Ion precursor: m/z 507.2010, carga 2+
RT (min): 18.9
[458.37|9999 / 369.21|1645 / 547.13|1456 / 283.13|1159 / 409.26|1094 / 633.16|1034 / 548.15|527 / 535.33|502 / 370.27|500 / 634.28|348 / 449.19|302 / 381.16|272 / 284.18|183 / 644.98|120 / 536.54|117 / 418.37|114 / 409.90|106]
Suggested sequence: RGS(+79.97)PS(+79.97)PPR
Match probability: 0.90
PTMs: phosphorylation on S3 and phosphorylation on S5 | Precursor mass error: -1.8 ppm | Backbone bonds with an ion: 2 of 7 | From protein: Zinc finger protein 318 (Znf318, Q99PP2) | Precursor neutral mass: 1012.387 Da | Order taken from the database: R1-S3, P4-S5, P6-R8
Annotation:
369.21 y(3)
633.16 y(5)
381.16 b(3)
535.33 y(5)-H3PO4
283.13 b(3)-H3PO4
547.13 b(5)-H3PO4
458.37 prec-H3PO4 2+
370.27 y(3) isotope
548.15 b(5)-H3PO4 isotope
634.28 y(5) isotope

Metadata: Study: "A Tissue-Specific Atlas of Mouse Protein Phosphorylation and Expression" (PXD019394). Taxonomy: Mus musculus. Sample details: run type: fraction series; material: testis; extract: phosphopeptides, SCX-IMAC enrichment; fraction: 7. The proteins underwent trypsin digestion. Run on LTQ Orbitrap, fragmented with CID. Fragment tolerance: 0.5 m/z.